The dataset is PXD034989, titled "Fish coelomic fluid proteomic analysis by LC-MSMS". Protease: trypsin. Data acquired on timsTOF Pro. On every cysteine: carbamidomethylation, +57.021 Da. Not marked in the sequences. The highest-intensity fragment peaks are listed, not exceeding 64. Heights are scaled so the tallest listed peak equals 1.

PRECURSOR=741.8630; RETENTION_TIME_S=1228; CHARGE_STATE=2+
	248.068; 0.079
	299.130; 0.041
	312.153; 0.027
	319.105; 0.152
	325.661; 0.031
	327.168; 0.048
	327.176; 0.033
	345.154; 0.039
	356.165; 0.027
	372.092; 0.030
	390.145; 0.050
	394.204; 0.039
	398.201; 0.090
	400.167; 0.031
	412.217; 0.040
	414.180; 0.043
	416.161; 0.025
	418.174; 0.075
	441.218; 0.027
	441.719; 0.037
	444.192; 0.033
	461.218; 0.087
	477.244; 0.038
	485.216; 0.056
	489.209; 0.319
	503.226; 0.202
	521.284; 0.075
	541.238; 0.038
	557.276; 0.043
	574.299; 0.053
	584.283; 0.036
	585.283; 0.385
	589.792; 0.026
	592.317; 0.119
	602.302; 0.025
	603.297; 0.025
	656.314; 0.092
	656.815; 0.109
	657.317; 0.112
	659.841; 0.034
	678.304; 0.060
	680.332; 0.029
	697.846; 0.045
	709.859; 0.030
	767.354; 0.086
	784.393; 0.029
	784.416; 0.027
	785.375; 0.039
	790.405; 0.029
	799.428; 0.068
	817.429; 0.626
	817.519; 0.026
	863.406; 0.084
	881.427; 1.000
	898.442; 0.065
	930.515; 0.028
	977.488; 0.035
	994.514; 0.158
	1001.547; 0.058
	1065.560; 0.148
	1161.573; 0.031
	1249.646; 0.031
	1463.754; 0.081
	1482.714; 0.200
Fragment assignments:
y5 585.283
y6 656.314
y7 784.393
y8 881.427
y8 2+ 441.218
y9 994.514
y10 1065.560
y12 2+ 656.815
b4 418.174
b5 489.209
b6 602.302
b9 898.442
y5-CH4SO 521.284
y6-CH4SO 592.317
y7-NH3 767.354
y8-CH4SO 817.429
y9-CH4SO 930.515
y10-CH4SO 1001.547
b4-H2O 400.167
b6-H2O 584.283
b10-H2O 977.488
a5 461.218
a6 574.299
p-CH4SO 2+ 709.859
p 1482.714
internal-SC 248.068
internal-SCA 319.105
internal-QAPM(ox) 444.192
internal-PQAPM(ox)H 678.304
y12 2+ isotope 657.317
Candidate sequences:
1. AVSCALPQAPM(ox)HGK	0.99
Molecular formula: C62H103N19O19S2 | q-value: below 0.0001 | Source protein: Beta-2-glycoprotein 1 (APOH, A0A060WFS6) | Position in protein: 140-153